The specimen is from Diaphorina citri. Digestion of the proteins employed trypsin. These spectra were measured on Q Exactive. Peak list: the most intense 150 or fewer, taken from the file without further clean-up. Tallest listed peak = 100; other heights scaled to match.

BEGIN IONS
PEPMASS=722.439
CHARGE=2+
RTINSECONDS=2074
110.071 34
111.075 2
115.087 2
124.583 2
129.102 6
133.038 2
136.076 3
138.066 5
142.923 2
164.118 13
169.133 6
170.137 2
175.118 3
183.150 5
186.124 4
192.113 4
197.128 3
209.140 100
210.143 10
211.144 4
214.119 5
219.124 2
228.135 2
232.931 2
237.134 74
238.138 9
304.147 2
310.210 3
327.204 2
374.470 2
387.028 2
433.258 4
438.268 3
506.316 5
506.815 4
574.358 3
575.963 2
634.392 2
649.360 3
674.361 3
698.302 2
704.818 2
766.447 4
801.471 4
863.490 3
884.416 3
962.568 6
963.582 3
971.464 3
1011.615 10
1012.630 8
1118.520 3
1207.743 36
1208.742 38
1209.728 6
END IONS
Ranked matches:
  HVPVPIVQTQVVK (fairly confident, 90%)
Modified residues: none | Formula: C67H114N18O17 | Monoisotopic mass: 1442.8609 Da | Matched intensity: 77% | Cleavages seen: 4 of 12 | From protein: Skin secretory protein xP2-like (LOC108252384, A0A1S4EBM6) | Position in protein: 143-155 | Neutral mass: 1442.863 Da | Order not fixed by the main ion series: H1-V2, P3-V4, P5-I6, V7-Q8, T9-K13
Fragment matches:
110.071  H immonium
111.075  H immonium iso1
129.102  y1-H2O
169.133  VP-CO internal
183.150  PI-CO internal
197.128  VP internal
209.140  a2
210.143  a2 iso1
211.144  PI internal
219.124  b2-H2O
228.135  VQ internal
237.134  b2
238.138  b2 iso1
327.204  QVV internal
433.258  b4
506.316  y9++
506.815  y9++ iso1
574.358  y5
634.392  PVPIVQ internal
801.471  y7
1011.615  y9
1207.743  y11
1208.742  y11 iso1